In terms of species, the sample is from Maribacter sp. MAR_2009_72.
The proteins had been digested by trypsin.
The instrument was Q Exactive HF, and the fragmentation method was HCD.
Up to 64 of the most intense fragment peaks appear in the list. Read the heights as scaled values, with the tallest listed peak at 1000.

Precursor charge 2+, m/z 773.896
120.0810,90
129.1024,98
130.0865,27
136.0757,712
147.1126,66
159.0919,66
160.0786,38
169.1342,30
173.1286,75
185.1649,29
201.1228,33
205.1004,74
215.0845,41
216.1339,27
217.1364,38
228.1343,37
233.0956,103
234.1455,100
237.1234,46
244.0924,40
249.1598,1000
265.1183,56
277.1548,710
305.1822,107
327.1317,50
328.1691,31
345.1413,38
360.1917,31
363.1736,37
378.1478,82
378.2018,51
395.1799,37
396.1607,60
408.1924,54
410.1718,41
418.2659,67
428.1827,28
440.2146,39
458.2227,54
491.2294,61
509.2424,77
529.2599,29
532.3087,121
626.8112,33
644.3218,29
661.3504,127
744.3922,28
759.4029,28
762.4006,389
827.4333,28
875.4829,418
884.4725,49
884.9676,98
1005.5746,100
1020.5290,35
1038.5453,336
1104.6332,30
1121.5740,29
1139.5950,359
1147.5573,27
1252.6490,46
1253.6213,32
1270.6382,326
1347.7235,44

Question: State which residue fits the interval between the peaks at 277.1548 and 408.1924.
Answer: gap=131.0376; residue=methionine (M); residue mass=131.0405

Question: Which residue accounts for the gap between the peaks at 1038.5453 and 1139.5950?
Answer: The spacing of 101.0497 matches threonine (T), whose residue mass is 101.0477.

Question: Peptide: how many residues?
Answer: Length: 13 residues.

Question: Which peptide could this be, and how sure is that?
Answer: YLMTYLTENLASK
Reliability: firm
Also possible: none

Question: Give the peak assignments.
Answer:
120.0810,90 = ?
129.1024,98 = y1-H2O
130.0865,27 = y1-NH3
136.0757,712 = imm. Y
147.1126,66 = y1
159.0919,66 = ?
160.0786,38 = ?
169.1342,30 = ?
173.1286,75 = ?
185.1649,29 = ?
201.1228,33 = ?
205.1004,74 = internal MT-CO
215.0845,41 = internal MT-H2O
216.1339,27 = y2-H2O
217.1364,38 = ?
228.1343,37 = internal NL
233.0956,103 = internal MT
234.1455,100 = y2
237.1234,46 = internal TY-CO
244.0924,40 = internal EN
249.1598,1000 = a2
265.1183,56 = internal TY
277.1548,710 = b2
305.1822,107 = y3
327.1317,50 = internal TEN-H2O
328.1691,31 = ?
345.1413,38 = internal TEN
360.1917,31 = internal TYL-H2O
363.1736,37 = ?
378.1478,82 = internal MTY-H2O
378.2018,51 = internal TYL
395.1799,37 = ?
396.1607,60 = internal MTY
408.1924,54 = b3
410.1718,41 = ?
418.2659,67 = y4
428.1827,28 = ?
440.2146,39 = ?
458.2227,54 = internal LTEN
491.2294,61 = b4-H2O
509.2424,77 = b4
529.2599,29 = ?
532.3087,121 = y5
626.8112,33 = y11-H2O++
644.3218,29 = y6-NH3
661.3504,127 = y6
744.3922,28 = y7-H2O
759.4029,28 = ?
762.4006,389 = y7
827.4333,28 = ?
875.4829,418 = y8
884.4725,49 = ?
884.9676,98 = ?
1005.5746,100 = ?
1020.5290,35 = y9-H2O
1038.5453,336 = y9
1104.6332,30 = ?
1121.5740,29 = y10-H2O
1139.5950,359 = y10
1147.5573,27 = ?
1252.6490,46 = ?
1253.6213,32 = ?
1270.6382,326 = y11
1347.7235,44 = ?

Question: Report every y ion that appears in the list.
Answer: y1, y2, y3, y4, y5, y6, y7, y8, y9, y10 and y11.

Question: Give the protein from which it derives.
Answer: Platelet-activating factor acetylhydrolase, isoform II (SAMN05192545_3239, A0ABY0UW64, Maribacter dokdonensis), residues 150 to 162; the same sequence is also encoded elsewhere (other genes: 2).

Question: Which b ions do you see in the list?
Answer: b2, b3 and b4.

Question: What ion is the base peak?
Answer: At m/z 249.1598: a2, corresponding to the first 2 residues (YL), charge 1+, minus CO.